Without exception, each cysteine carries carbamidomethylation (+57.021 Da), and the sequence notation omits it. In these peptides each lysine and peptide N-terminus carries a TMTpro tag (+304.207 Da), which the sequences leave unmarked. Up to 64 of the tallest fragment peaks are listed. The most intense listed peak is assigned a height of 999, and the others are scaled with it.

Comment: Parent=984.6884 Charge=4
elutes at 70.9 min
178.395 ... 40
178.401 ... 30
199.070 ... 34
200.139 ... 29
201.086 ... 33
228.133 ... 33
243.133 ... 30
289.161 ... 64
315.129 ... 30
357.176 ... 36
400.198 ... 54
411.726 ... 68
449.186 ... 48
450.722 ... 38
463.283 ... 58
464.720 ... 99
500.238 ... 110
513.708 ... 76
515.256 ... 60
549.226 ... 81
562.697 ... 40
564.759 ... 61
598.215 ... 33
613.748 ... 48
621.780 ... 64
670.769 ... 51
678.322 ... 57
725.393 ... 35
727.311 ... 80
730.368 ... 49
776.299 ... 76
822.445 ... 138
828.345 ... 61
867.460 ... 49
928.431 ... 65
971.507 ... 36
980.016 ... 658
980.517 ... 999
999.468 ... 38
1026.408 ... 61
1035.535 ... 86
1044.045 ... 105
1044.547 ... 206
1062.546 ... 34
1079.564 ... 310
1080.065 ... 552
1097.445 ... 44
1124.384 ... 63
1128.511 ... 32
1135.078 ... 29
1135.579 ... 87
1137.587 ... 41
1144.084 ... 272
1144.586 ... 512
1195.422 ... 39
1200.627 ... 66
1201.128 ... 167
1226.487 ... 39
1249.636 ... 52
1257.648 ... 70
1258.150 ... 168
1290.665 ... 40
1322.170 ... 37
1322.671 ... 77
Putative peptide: SAS[+79.9663]S[+79.9663]ES[+79.9663]EAENLEAQPQSTVRPEEIPPIPENR, probability 90%
Modifications: phosphorylation on S3, phosphorylation on S4 and phosphorylation on S6; Calculated mass: 3934.7237 Da; Explained intensity: 75%; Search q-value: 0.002; From protein: Peptidyl-prolyl cis-trans isomerase G (PPIG, Q13427); Position in protein: 254-284; Stretches of unproven order: S1-A2, S3-A8, P15-Q16, S17-R20, P21-I24, P26-I27, P28-E29, N30-R31
Fragment annotation:
mz,ion
289.16,y2
315.13,AEN internal
357.18,ENL internal
411.73,y7^2
463.28,b2
515.26,y4
725.39,y6
822.45,y7
828.35,b5-H3PO4
867.46,y15^2
971.51,y17-NH3^2
980.02,y17^2
980.52,y17^2 isotope
1035.54,y18-NH3^2
1044.05,y18^2
1044.55,y18^2 isotope
1079.56,y19^2
1080.07,y19^2 isotope
1124.38,b7-H3PO4
1135.08,y20-H2O^2
1135.58,y20-NH3^2
1144.08,y20^2
1144.59,y20^2 isotope
1195.42,b8-H3PO4
1200.63,y21^2
1201.13,y21^2 isotope
1257.65,y22^2
1258.15,y22^2 isotope
1290.67,y11
1322.17,y23^2
1322.67,y23^2 isotope

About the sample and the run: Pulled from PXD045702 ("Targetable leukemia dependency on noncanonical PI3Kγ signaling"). Species sampled: Homo sapiens. Sample conditions: extract: phosphopeptide enrichment (Fe-NTA). The digest was prepared with trypsin. These are HCD spectra acquired on Orbitrap Fusion Lumos.